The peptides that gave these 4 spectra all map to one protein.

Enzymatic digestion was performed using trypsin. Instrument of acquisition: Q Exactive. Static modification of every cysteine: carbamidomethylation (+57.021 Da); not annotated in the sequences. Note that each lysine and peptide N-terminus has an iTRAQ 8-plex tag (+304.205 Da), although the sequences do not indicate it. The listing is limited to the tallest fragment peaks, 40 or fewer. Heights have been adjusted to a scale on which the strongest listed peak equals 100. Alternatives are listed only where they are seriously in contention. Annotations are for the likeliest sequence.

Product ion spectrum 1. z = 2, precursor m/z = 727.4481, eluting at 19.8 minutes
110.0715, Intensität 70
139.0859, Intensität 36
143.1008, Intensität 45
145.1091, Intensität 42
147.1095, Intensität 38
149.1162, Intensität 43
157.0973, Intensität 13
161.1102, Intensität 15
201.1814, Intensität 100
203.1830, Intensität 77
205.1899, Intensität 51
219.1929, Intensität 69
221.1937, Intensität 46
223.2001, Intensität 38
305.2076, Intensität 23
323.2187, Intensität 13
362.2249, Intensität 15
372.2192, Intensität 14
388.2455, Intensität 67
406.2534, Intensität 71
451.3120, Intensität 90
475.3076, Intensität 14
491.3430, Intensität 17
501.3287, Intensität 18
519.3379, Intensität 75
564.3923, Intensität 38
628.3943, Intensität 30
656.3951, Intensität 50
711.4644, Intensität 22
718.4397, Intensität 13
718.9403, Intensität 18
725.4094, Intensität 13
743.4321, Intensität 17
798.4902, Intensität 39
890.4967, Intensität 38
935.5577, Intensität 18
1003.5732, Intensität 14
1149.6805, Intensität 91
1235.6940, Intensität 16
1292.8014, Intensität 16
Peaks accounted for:
| m/z | ion |
|---|---|
| 110.0715 | imm. H |
| 305.2076 | intact tag |
| 372.2192 | b_4^2 |
| 406.2534 | b_1 |
| 451.3120 | y_1 |
| 491.3430 | a_2 |
| 501.3287 | b_2-18 |
| 519.3379 | b_2 |
| 564.3923 | y_2 |
| 628.3943 | a_3 |
| 656.3951 | b_3 |
| 711.4644 | y_3 |
| 718.4397 | p-18^2 |
| 718.9403 | p-17^2 |
| 725.4094 | b_4-18 |
| 743.4321 | b_4 |
| 798.4902 | y_4 |
| 890.4967 | b_5 |
| 935.5577 | y_5 |
| 1003.5732 | b_6 |
Top hit: TLHSFIK (confidence 99%)

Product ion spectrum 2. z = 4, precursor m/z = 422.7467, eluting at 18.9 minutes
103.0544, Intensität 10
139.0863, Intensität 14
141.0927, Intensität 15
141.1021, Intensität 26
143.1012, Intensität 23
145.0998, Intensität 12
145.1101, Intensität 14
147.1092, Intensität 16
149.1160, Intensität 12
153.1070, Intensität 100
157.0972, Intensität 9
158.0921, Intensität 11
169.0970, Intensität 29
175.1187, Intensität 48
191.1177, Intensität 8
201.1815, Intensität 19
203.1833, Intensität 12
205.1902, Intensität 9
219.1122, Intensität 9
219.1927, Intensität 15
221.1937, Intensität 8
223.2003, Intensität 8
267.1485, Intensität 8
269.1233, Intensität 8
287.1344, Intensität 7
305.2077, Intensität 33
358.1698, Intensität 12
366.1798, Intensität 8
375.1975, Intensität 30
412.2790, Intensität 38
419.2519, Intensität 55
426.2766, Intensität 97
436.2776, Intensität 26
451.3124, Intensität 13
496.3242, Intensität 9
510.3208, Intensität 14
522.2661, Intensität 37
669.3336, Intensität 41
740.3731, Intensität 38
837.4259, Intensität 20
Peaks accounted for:
| m/z | ion |
|---|---|
| 141.1021 | internal PA-28 |
| 158.0921 | y_1-17 |
| 169.0970 | internal PA |
| 175.1187 | y_1 |
| 191.1177 | internal AF-28 |
| 219.1122 | internal AF |
| 287.1344 | y_2-17 |
| 358.1698 | y_3-17 |
| 366.1798 | internal AFF |
| 375.1975 | y_3 |
| 419.2519 | b_1 |
| 426.2766 | b_2^2 |
| 510.3208 | b_4^2 |
| 522.2661 | y_4 |
| 669.3336 | y_5 |
| 740.3731 | y_6 |
| 837.4259 | y_7 |
Top hit: NKPAFFAER (confidence 99%)

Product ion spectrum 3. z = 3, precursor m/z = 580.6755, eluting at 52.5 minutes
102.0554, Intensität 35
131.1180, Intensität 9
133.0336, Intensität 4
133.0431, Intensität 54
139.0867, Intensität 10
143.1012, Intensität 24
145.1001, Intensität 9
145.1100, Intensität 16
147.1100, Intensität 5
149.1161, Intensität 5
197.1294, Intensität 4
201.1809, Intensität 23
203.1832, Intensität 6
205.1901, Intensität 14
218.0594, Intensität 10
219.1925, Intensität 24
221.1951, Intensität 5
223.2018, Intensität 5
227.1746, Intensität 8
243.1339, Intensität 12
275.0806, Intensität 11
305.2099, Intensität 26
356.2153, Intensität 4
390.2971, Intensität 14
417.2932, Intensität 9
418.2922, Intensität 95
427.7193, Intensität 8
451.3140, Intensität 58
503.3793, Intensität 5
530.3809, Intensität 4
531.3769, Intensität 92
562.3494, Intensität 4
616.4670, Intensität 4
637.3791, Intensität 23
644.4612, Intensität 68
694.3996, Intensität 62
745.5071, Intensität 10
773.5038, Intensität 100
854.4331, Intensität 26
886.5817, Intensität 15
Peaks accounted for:
| m/z | ion |
|---|---|
| 102.0554 | imm. E |
| 133.0431 | imm. C(cam) |
| 218.0594 | internal CG |
| 227.1746 | internal LL |
| 243.1339 | internal LE |
| 275.0806 | internal CGG |
| 305.2099 | intact tag |
| 356.2153 | internal LLE |
| 390.2971 | a_1 |
| 418.2922 | b_1 |
| 427.7193 | y_5^2 |
| 451.3140 | y_1 |
| 503.3793 | a_2 |
| 531.3769 | b_2 |
| 562.3494 | y_2-18 |
| 616.4670 | a_3 |
| 637.3791 | y_3 |
| 644.4612 | b_3 |
| 694.3996 | y_4 |
| 745.5071 | a_4 |
| 773.5038 | b_4 |
| 854.4331 | y_5 |
| 886.5817 | b_5 |
Top hit: ILLELCGGEK (confidence 99%)

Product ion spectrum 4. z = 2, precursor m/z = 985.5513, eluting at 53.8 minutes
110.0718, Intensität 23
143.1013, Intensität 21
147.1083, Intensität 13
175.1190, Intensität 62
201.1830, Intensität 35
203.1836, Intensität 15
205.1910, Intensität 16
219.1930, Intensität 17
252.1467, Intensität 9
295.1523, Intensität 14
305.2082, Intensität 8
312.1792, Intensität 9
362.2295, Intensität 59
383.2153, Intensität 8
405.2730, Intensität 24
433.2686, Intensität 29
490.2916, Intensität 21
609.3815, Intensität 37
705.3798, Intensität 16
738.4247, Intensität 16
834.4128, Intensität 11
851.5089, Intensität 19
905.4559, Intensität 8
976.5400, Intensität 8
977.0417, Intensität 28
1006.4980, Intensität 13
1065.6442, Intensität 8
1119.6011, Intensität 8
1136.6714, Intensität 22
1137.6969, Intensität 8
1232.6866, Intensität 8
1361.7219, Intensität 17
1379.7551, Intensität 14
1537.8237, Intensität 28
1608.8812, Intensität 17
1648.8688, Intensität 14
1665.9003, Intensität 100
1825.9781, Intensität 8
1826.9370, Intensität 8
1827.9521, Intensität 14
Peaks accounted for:
| m/z | ion |
|---|---|
| 110.0718 | imm. H |
| 175.1190 | y_1 |
| 295.1523 | y_2-17 |
| 312.1792 | y_2 |
| 362.2295 | b_1 |
| 383.2153 | y_3 |
| 405.2730 | a_2 |
| 433.2686 | b_2 |
| 490.2916 | b_3 |
| 609.3815 | y_5 |
| 705.3798 | b_5 |
| 738.4247 | y_6 |
| 834.4128 | b_6 |
| 851.5089 | y_7 |
| 905.4559 | b_7 |
| 976.5400 | p-18^2 |
| 977.0417 | p-17^2 |
| 1006.4980 | b_8 |
| 1065.6442 | y_9 |
| 1119.6011 | b_9 |
| 1136.6714 | y_10 |
| 1232.6866 | b_10 |
| 1361.7219 | b_11 |
| 1379.7551 | y_12 |
| 1537.8237 | y_14 |
| 1608.8812 | y_15 |
Top hit: GAGTNEATIIEILAHR (confidence 99%)

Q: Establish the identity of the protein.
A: Annexin (B7U3W3).

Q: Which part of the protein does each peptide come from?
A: GAGTNEATIIEILAHR (31-46), NKPAFFAER (247-255), TLHSFIK (296-302), ILLELCGGEK (312-321).

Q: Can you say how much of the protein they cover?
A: 42/321 residues (13%).